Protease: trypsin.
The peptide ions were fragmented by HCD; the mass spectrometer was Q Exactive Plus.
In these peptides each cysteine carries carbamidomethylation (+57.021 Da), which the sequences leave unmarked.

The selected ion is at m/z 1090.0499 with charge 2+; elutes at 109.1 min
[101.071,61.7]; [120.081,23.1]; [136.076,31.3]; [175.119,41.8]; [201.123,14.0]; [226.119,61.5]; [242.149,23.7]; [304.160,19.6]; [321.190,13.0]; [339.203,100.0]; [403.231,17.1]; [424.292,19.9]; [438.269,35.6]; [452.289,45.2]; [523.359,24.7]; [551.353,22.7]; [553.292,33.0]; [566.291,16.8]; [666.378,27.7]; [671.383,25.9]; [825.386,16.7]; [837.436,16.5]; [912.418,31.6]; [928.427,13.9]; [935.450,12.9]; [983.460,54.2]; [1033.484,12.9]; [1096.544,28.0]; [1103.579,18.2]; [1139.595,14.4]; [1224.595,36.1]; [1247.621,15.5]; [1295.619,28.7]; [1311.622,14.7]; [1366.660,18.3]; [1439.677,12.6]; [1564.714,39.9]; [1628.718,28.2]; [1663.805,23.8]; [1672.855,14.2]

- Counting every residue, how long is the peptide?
  20 residues in total.

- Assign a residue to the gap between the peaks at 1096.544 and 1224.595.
  The two peaks differ by 128.051; this matches glutamine (Q), residue mass 128.059.

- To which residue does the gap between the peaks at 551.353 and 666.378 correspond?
  It works out to 115.025, which fits aspartate (D) (residue mass 115.027).

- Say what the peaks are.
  {"y1": 175.12, "y2": 304.16, "y3": 403.23, "y4": 566.29, "y7": 825.39, "y8": 912.42, "y9": 983.46, "y10": 1096.54, "y11": 1224.60, "y12": 1295.62, "y13": 1366.66, "y15": 1628.72, "b3": 339.20, "b4": 452.29, "b5": 551.35, "b6": 666.38, "y16-CH4SO": 1663.81, "b3-H2O": 321.19, "a4": 424.29, "a5": 523.36, "internal PQ": 226.12, "internal QL": 242.15, "internal PQLV": 438.27, "internal PQLVD": 553.29, "imm(Q)": 101.07, "imm(Y)": 136.08}

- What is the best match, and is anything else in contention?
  {"LPQLVDM(+15.99)AAQIASGMAYVER": "99%"}

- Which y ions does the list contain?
  y1, y2, y3, y4, y7, y8, y9, y10, y11, y12, y13 and y15.